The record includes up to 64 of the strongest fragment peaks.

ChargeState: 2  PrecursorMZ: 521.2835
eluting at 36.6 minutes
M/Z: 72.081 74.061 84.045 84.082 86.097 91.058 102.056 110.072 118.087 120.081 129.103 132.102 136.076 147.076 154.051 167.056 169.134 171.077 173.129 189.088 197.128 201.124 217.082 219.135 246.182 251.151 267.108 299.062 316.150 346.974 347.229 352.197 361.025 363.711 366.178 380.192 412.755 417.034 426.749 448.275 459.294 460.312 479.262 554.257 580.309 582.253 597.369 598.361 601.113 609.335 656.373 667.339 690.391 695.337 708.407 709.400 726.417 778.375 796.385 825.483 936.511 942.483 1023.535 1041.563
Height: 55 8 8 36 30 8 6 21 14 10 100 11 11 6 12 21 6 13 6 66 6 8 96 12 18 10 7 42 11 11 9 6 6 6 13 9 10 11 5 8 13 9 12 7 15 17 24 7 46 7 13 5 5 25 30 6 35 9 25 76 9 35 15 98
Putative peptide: SEVEHLTKV (99%)
Mods: none
Molecular formula: C45H76N12O16
Calculated monoisotopic mass: 1040.5502 Da
From protein: Zinc fingers and homeoboxes protein 3 (ZHX3, Q9H4I2)
Residues: 522-530
Taxon: Homo sapiens
Measured neutral mass: 1040.552 Da
Order taken from the database: S1-E2
Peak annotations: 72.081 = imm(V); 74.061 = imm(T); 84.045 = imm(E-H2O); 84.082 = imm(K-NH3); 86.097 = imm(L/I); 102.056 = imm(E); 110.072 = imm(H); 118.087 = y1; 189.088 = a2; 217.082 = b2; 246.182 = y2; 251.151 = internal HL; 267.108 = internal EH; 316.150 = b3; 347.229 = y3; 352.197 = internal HLT; 363.711 = y6^2; 366.178 = internal VEH; 380.192 = internal EHL; 460.312 = y4; 479.262 = internal VEHL; 554.257 = a5; 582.253 = b5; 597.369 = y5; 667.339 = a6; 695.337 = b6; 708.407 = y6-H2O; 726.417 = y6; 778.375 = b7-H2O; 796.385 = b7; 825.483 = y7; 936.511 = y8-H2O; 1041.563 = prec

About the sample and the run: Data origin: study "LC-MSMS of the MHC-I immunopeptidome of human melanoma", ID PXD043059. The sample under study is from Homo sapiens. Conditions of this sample: extract: MHC class I immunoprecipitated peptides. Enzyme: none (no digestion step). The mass spectrometer was orbitrap.